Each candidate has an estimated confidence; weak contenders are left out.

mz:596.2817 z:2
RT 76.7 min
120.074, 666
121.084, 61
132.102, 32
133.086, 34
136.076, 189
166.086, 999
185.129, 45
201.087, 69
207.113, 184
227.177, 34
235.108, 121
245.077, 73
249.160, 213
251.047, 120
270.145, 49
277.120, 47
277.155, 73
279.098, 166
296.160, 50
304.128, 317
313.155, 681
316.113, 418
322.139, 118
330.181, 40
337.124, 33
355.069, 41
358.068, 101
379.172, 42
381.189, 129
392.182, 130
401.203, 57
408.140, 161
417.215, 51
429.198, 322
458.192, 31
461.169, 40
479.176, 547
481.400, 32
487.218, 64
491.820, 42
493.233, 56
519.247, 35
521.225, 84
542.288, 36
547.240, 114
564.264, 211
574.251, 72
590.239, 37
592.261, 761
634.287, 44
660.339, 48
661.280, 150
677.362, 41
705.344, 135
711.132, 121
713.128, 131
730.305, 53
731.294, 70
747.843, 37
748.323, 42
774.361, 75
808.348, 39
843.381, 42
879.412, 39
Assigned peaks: 166.09 (y1), 313.16 (y2), 487.22 (y4), 277.16 (b2), 392.18 (b3), 521.23 (b4), 592.26 (b5), 705.34 (b6), 879.41 (b8), 574.25 (b5-H2O), 774.36 (b7-H2O), 249.16 (a2), 493.23 (a4), 564.26 (a5), 304.13 (int(SSF-H2O)), 316.11 (int(DEA)), 322.14 (int(SSF)), 401.20 (int(EAIS)), 408.14 (int(YDE)), 429.20 (int(DEAI)), 479.18 (int(YDEA)), 136.08 (imm. Y)
Sequence: IYDEAISSFF - 0.99
PTMs: none
Protein match: Tubulin epsilon chain (TUBE1, Q9UJT0)
Residues: 36-45
Neutral mass: 1190.549 Da
Order not shown by the fragments: I1-Y2

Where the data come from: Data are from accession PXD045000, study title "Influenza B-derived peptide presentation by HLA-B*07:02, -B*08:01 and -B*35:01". The material is from Homo sapiens. The sample: strain: C1R.B*07:02; material: B-lymphoblastoid cells; genotype: transfected with HLA-B*07:02; treatment: uninfected; extract: HLA class I peptides immunopurified with W6/32 antibody; fraction: pool 6. No protease was used to prepare these peptides. The mass spectrometer was Q Exactive.